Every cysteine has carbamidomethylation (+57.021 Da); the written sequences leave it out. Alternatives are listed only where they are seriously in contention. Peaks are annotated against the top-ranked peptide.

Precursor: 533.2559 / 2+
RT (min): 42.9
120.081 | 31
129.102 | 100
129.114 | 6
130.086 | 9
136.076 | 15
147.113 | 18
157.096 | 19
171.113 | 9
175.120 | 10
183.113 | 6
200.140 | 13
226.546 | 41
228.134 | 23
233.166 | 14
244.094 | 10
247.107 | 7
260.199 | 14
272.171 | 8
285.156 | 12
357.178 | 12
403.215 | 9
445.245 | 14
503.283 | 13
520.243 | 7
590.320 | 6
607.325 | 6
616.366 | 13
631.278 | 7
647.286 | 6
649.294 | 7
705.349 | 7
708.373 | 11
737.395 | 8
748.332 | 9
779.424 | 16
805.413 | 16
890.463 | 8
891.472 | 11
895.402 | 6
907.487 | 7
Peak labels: immonium F 120.081; immonium R 129.114; b2 171.113; y1 175.120; y2 272.171; y5 647.286; y6 748.332; y7 895.402
First choice: VAFTMDEPR
Match confidence: good
Chemical formula: C46H72N12O15S
Calculated mass: 1064.4961 Da
Matched intensity: 15%
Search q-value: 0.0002
Measured neutral mass: 1064.497 Da
Looks chimeric with: GVQYLNEIK (2+), giving y1 147.113; b2 157.096; y2 260.199; b3 285.156; y4 503.283; y5 616.366; y7 907.487

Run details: Organism of origin: Fomitopsis pinicola. The digest was prepared with trypsin. Acquired on Orbitrap Exploris 480.